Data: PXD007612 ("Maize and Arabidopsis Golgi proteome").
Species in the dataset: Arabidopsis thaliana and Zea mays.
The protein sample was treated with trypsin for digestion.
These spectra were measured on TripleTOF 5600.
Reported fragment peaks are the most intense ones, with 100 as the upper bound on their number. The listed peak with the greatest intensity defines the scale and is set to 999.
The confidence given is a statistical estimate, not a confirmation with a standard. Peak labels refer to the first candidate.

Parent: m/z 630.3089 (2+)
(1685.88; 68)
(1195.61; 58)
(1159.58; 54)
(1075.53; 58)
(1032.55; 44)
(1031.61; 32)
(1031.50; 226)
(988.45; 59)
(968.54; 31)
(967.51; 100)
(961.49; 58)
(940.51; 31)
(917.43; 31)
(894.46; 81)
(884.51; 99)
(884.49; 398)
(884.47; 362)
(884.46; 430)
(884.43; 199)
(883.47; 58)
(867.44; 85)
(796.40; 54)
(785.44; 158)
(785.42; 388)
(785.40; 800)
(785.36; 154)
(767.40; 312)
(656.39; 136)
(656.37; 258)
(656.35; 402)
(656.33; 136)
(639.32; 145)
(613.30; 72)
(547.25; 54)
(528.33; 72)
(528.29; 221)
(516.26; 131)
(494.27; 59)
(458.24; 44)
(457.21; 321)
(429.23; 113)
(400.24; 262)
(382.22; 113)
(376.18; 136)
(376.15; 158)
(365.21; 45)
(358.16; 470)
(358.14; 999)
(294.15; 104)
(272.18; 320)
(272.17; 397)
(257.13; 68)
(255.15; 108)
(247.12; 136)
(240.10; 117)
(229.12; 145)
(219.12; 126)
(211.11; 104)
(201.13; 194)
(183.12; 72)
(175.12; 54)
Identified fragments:
m/z 358.14: b3-H2O
m/z 785.40: y6
m/z 884.46: y7
m/z 656.35: y5
m/z 272.17: y2
m/z 457.21: b4-H2O
m/z 767.40: y6-H2O
m/z 400.24: y3
m/z 1031.50: y8
m/z 528.29: y4
m/z 201.13: a2
m/z 376.15: b3
m/z 229.12: b2
m/z 639.32: y5-NH3
m/z 516.26: y8²⁺
m/z 382.22: y3-H2O
m/z 255.15: y2-NH3
m/z 211.11: b2-H2O
m/z 967.51: y8-CH4SO
m/z 867.44: y7-NH3
m/z 257.13: internal-QQ
m/z 988.45: b8
m/z 175.12: y1
Call: EVM[Oxidation]VEQQQPR, probability 99%
PTMs: oxidation on M3; Error: +4.5 ppm; Matched intensity: 54%; Bond coverage: 8 of 9; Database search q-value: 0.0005; Neutral mass: 1258.603 Da; Order taken from the database: E1-V2